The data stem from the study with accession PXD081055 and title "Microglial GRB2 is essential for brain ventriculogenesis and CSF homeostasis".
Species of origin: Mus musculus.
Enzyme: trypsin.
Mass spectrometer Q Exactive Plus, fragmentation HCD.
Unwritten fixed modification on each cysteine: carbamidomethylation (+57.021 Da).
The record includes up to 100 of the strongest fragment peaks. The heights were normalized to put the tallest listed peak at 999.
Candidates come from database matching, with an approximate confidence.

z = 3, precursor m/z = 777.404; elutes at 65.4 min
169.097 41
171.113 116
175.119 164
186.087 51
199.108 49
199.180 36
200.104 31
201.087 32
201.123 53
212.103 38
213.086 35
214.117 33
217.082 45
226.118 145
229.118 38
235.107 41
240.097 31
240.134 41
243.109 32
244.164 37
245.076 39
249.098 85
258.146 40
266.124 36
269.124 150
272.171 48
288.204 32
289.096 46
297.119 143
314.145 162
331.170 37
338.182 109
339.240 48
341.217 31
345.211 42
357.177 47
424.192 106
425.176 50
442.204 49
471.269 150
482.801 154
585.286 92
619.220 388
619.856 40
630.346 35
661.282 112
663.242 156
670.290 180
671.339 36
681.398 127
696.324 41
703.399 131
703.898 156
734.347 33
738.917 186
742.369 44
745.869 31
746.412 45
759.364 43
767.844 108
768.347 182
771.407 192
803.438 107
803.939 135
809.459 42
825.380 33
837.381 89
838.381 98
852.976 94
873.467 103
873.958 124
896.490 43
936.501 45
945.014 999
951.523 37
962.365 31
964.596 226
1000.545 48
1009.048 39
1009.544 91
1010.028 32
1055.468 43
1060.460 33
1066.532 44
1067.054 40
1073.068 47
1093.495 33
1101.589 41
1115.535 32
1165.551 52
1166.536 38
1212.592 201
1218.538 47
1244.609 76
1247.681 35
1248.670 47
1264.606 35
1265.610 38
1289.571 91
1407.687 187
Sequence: TPSAVEPLKPQEEDQPIPAQR
Estimated probability: 90%
Close rivals: n/a
Share of listed intensity explained: 16% | Bond coverage: 8 of 20 | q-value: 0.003 | Taxon: Mus musculus
Peak identities: y1 +R at 175.119; y4 +PAQ at 471.269; y6 +PI at 681.398; y7 +Q at 809.459; y12 at 1407.687; y15++ +PLK at 873.467; b2 +TP at 199.108; b4 +SA at 357.177; b6 +VE at 585.286; y10-NH3 at 1165.551; a2 at 171.113; a3 at 258.146; precursor-H2O+++ at 771.407